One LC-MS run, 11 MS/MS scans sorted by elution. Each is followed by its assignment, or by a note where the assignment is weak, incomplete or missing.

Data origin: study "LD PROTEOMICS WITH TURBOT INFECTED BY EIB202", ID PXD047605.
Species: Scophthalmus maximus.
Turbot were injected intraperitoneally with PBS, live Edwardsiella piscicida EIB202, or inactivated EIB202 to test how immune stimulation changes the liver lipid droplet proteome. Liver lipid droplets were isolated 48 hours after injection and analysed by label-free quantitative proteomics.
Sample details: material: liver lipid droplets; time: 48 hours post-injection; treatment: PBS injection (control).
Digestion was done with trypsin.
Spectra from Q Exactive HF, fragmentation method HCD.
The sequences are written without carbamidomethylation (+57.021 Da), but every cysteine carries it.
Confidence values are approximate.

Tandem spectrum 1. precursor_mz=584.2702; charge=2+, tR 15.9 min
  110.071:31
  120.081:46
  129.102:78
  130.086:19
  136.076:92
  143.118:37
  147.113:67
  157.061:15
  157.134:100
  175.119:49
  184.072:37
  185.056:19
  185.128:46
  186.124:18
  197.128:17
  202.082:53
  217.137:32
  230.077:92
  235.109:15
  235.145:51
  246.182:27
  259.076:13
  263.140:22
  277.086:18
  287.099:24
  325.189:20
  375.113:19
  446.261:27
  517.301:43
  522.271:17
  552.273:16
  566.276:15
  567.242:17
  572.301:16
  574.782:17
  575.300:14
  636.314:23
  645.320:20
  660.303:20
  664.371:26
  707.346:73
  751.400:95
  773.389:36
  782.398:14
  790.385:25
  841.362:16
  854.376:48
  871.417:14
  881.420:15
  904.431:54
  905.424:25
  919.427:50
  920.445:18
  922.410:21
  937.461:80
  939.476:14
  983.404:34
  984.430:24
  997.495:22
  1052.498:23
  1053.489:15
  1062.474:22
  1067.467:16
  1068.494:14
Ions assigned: imm F 120.081, y1-H2O 129.102, y1-NH3 130.086, y1 147.113, a2 202.082, b2 230.077, y2 246.182, b3 287.099, y4 446.261, y5 517.301, y6 664.371, y7 751.400, y9-NH3 920.445, y9 937.461, y10 1052.498
Hits:
1. NDGESFAAEVK picked at isotope +1 (prob. 0.99)
Share of listed intensity explained: 34%

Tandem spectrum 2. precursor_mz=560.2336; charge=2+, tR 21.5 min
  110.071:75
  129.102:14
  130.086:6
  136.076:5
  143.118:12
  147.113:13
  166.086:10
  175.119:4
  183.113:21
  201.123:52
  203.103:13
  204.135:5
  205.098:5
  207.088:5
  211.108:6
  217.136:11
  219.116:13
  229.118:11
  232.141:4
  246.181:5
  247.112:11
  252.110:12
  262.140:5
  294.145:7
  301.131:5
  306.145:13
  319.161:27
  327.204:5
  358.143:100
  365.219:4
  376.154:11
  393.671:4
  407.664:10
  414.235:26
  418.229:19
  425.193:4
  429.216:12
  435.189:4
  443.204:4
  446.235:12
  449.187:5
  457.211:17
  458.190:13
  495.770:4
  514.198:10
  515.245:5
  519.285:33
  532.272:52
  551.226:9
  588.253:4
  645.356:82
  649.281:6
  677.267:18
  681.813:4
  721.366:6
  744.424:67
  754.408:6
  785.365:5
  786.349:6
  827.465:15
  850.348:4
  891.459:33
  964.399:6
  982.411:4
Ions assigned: imm H 110.071, imm Y 136.076, y1 205.098, b2 252.110, y2 306.145, b6(2+) 407.664, y3-H2O 425.193, y3 443.204, b7-H2O(2+) 449.187, b7(2+) 458.190, b4 514.198, precursor-H2O(2+) 551.226, y4-H2O 588.253, b5 677.267, y6-H2O 850.348, y7-H2O 964.399, y7 982.411
Hits:
1. HNFDYHTW (prob. 0.85)
Share of listed intensity explained: 20%

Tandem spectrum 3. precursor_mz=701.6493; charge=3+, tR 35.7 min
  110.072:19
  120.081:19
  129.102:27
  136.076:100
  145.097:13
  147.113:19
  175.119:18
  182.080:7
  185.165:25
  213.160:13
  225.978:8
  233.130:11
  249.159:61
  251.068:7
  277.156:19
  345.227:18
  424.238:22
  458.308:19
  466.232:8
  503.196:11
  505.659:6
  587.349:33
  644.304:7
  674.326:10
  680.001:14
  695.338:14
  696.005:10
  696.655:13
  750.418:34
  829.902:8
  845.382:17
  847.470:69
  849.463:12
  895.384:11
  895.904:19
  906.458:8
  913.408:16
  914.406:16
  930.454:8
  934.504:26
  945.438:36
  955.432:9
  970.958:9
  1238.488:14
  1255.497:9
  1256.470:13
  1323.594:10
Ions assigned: imm H 110.072, imm Y 136.076, y1 175.119, a2 249.159, b2 277.156, y3 345.227, y7(2+) 424.238, y4 458.308, y5 587.349, y6 750.418, y7 847.470, y15(2+) 913.408, y8 934.504, y11 1323.594
Hits:
1. YLSDHYNCDSPYELGIR picked at isotope +1 (prob. 0.99)
Share of listed intensity explained: 52%

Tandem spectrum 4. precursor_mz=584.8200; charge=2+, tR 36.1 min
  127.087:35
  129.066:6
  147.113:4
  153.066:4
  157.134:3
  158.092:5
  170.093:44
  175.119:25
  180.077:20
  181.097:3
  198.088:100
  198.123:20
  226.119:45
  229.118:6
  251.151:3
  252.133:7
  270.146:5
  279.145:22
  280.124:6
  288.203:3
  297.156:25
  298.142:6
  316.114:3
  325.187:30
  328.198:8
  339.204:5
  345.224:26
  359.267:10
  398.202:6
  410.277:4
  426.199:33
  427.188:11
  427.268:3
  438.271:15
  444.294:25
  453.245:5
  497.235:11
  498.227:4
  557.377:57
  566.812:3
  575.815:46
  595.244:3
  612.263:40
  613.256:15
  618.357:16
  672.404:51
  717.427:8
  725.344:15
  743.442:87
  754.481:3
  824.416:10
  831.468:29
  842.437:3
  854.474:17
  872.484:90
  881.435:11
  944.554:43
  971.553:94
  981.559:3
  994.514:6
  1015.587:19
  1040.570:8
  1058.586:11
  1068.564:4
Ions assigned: y1-NH3 158.092, a2 170.093, y1 175.119, b2-H2O 180.077, b2 198.088, VE internal 229.118, b3-H2O 279.145, y2 288.203, b3 297.156, S[-18.0106]VE internal 298.142, EAD internal 316.114, y3-NH3 328.198, y3 345.224, a4 398.202, b4 426.199, y4-NH3 427.268, y4 444.294, b5 497.235, y5 557.377, precursor-H2O(2+) 575.815, b6 612.263, y6 672.404, b7 725.344, y7 743.442, b8 824.416, y8-H2O 854.474, y8 872.484, b9 881.435, y9 971.553, b10 994.514, y10 1040.570
Hits:
1. QS[-18.0106]VEADIVGLR (prob. 0.90)
Share of listed intensity explained: 70%

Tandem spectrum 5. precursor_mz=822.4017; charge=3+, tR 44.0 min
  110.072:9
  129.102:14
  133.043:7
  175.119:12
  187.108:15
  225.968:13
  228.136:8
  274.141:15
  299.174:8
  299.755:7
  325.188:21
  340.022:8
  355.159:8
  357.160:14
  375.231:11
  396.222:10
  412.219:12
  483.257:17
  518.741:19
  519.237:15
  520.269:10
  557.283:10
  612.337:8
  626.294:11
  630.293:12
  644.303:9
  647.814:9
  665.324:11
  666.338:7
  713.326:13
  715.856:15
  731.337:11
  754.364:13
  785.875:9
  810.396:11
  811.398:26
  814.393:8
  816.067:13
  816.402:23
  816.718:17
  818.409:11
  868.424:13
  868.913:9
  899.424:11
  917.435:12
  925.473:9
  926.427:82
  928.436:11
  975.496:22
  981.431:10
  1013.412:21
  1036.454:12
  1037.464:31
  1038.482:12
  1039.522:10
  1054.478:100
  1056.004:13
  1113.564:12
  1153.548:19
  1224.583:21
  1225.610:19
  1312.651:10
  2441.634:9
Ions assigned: y1 175.119, b2 187.108, VQ internal 228.136, b3 274.141, VQA internal 299.174, PVQ internal 325.188, PMQ internal 357.160, y3 375.231, PVQA internal 396.222, SPVQ internal 412.219, y9-H2O(2+) 518.741, y9-NH3(2+) 519.237, b6 630.293, PMQTVS internal 644.303, b7-H2O 713.326, b7 731.337, y6 754.364, y7 811.398, precursor-H2O(3+) 816.402, precursor-NH3(3+) 816.718, y15(2+) 818.409, b9-H2O 899.424, b9 917.435, y8 926.427, y9-H2O 1036.454, y9-NH3 1037.464, y9 1054.478, b11 1113.564, y10 1153.548, y11 1224.583, b13 1312.651
Hits:
1. SVSPMQTVSPVQAVQN[+0.9840]GSYETVR (prob. 0.99)
Share of listed intensity explained: 62%
Species: Scophthalmus maximus

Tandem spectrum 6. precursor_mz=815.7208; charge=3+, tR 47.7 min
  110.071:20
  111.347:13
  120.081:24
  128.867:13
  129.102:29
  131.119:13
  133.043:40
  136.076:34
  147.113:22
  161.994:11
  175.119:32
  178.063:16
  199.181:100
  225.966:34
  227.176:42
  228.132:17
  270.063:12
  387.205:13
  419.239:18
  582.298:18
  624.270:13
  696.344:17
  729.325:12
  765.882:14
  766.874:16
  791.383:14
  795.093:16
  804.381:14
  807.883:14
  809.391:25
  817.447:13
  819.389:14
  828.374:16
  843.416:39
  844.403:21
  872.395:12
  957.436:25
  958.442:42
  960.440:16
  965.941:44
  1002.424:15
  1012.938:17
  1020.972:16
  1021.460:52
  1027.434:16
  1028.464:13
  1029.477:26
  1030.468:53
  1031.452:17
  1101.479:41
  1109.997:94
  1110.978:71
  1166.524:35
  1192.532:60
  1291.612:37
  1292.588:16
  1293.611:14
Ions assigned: imm H 110.071, imm F 120.081, imm C(cam) 133.043, imm Y 136.076, y1 175.119, a2 199.181, b2 227.176, b3 387.205, y3 419.239, y4 582.298, y5 696.344, y6 843.416, y16-NH3(2+) 957.436, y7 958.442, y16(2+) 965.941, y17-H2O(2+) 1020.972, y17-NH3(2+) 1021.460, y8 1029.477, y18-NH3(2+) 1101.479, y19(2+) 1166.524, y9 1192.532, y10 1291.612
Hits:
1. ILCQGTTNHEVYADFNYPFR (prob. 0.90)
Share of listed intensity explained: 51%

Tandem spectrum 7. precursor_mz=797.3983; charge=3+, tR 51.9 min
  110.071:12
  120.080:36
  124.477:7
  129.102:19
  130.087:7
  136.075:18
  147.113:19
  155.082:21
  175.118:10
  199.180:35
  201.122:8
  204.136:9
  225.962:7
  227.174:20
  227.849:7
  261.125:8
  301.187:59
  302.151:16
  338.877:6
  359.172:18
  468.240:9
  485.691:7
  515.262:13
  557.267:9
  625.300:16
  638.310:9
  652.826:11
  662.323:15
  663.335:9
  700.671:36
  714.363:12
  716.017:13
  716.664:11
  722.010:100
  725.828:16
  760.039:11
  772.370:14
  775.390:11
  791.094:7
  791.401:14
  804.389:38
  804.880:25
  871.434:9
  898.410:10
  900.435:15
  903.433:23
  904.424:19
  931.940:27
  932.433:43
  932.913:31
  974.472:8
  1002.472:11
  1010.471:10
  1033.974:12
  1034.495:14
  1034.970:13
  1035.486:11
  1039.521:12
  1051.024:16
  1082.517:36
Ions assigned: imm H 110.071, imm F 120.080, y1-H2O 129.102, y1-NH3 130.087, y1 147.113, a2 199.180, y2 204.136, b2 227.174, y3 301.187, PGF internal 302.151, PGFG internal 359.172, y12(2+) 625.300, y7 714.363, y22(3+) 722.010, precursor-H2O(3+) 791.401, y16(2+) 804.389, y18-CH4SO(2+) 871.434, y18(2+) 903.433, y19(2+) 931.940, y21(2+) 1033.974, y22(2+) 1082.517
Hits:
1. ILPGFGPTPFGGPPGHM[+15.9949]GPMQPGK (prob. 0.60)
2. ILPGFGPTPFGGPP[+15.9949]GHMGPMQPGK (prob. 0.25)

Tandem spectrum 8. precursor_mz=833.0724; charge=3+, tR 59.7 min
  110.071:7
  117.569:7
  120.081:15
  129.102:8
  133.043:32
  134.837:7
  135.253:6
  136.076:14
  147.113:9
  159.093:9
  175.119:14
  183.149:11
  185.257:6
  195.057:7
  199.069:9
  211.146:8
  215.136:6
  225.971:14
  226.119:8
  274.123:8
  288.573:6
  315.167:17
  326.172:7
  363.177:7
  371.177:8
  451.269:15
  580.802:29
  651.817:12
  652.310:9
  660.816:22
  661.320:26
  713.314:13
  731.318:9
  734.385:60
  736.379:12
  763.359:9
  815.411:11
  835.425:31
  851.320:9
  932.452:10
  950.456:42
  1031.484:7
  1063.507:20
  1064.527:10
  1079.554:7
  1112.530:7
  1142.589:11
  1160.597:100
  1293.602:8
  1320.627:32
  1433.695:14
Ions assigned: imm C(cam) 133.043, imm Y 136.076, y1 175.119, PL-CO internal 183.149, PL internal 211.146, IC internal 274.123, VSQ internal 315.167, PLD internal 326.172, ICP internal 371.177, y3 451.269, y10(2+) 580.802, y11-H2O(2+) 651.817, y11-NH3(2+) 652.310, y11(2+) 660.816, y11(2+) iso1 661.320, b8-H2O 731.318, y6 734.385, y7 835.425, y8-H2O 932.452, y8 950.456, y10-H2O 1142.589, y10 1160.597, y11 1320.627, y12 1433.695
Hits:
1. GSSESTTVSQVICPLDTPADYIR picked at isotope +1 (prob. 0.90)
Share of listed intensity explained: 69%

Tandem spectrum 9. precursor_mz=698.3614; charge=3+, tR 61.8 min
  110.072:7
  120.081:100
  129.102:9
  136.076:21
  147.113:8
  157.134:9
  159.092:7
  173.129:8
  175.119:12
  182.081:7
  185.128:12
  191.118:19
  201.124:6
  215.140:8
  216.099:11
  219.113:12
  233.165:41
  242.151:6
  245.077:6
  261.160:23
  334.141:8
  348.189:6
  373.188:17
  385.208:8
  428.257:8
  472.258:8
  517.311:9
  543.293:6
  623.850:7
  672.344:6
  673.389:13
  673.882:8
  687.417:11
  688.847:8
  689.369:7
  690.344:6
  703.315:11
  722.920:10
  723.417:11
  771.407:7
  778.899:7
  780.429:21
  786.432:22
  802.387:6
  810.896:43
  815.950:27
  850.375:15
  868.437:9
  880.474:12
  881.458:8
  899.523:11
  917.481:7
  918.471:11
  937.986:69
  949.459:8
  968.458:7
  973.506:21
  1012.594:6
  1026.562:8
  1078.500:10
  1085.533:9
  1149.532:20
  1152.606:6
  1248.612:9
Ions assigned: nothing assigned
Hits: unassigned

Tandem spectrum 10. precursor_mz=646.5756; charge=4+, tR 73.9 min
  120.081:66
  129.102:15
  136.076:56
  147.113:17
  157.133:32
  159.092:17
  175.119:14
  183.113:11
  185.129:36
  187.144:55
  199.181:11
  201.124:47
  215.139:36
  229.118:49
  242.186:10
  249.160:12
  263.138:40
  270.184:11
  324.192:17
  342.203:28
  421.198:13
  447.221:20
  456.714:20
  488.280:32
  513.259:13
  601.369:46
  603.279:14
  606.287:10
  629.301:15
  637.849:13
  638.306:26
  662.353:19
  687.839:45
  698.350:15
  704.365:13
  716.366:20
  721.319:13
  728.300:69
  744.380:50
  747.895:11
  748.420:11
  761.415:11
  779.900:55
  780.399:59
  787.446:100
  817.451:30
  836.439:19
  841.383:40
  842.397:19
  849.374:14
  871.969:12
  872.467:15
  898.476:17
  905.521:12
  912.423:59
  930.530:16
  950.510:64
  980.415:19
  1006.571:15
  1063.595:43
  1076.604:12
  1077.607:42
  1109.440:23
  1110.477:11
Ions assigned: imm F 120.081, y2 263.138, LVE-H2O internal 324.192, LVE internal 342.203, b8(2+) 421.198, y4 447.221, b9(2+) 456.714, b10(2+) 513.259, y11-H2O(2+) 629.301, y11(2+) 638.306, y6 662.353, y12(2+) 687.839, b7 728.300, y13(2+) 744.380, y14-CH4SO(2+) 747.895, y7 761.415, y14(2+) 779.900, y14(2+) iso1 780.399, y15(2+) 836.439, b8 841.383, y16(2+) 871.969, y16(2+) iso1 872.467, y8 898.476, b9 912.423
Hits:
1. SEHTMAAIALALVEM[+15.9949]THVSKPSPF (prob. 0.99)
Share of listed intensity explained: 42%

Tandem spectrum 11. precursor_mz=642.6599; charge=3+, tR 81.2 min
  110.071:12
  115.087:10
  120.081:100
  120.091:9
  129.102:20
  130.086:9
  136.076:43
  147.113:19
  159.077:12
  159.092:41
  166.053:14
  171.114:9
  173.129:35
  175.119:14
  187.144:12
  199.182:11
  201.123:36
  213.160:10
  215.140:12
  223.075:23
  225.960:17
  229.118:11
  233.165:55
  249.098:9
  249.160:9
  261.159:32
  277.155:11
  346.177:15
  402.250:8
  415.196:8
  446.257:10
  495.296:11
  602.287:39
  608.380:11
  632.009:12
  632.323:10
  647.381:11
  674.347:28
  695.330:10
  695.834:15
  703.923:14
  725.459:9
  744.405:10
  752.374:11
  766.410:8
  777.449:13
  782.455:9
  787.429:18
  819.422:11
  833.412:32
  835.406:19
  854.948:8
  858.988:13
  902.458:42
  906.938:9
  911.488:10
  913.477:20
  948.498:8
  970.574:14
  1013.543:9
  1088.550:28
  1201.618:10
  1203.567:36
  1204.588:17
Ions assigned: nothing assigned
Hits: no confident match